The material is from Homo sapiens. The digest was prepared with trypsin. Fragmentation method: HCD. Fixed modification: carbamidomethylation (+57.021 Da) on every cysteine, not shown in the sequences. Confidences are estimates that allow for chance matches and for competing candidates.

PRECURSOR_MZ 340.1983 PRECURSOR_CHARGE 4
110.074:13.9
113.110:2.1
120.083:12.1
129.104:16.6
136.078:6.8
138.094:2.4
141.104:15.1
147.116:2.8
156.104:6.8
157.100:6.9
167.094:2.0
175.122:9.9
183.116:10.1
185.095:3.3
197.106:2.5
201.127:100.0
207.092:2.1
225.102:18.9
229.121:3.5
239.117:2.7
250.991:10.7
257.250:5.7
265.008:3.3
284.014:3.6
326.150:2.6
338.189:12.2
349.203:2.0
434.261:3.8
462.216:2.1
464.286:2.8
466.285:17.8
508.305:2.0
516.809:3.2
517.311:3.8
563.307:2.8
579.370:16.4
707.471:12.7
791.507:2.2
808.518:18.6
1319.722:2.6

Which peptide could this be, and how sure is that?
DLPSHTKIKYR, 99%

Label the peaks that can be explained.
a2 = 201.127 | internal SH = 225.102 | y6 = 808.518 | y3 = 466.285 | y4 = 579.370 | immonium H = 110.074 | y5 = 707.471 | y2 = 338.189 | y1 = 175.122 | internal PS-CO = 157.100 | immonium Y = 136.078 | y8++ iso1 = 517.311 | b2 = 229.121 | internal PS = 185.095 | y8++ = 516.809 | y7-H2O++ = 464.286 | internal HT = 239.117 | internal SHT = 326.150 | internal SH-CO = 197.106 | internal SH-H2O = 207.092

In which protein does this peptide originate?
Spliceosome-associated protein CWC15 homolog (CWC15, Q9P013), residues 34 to 44.

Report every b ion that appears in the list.
b2.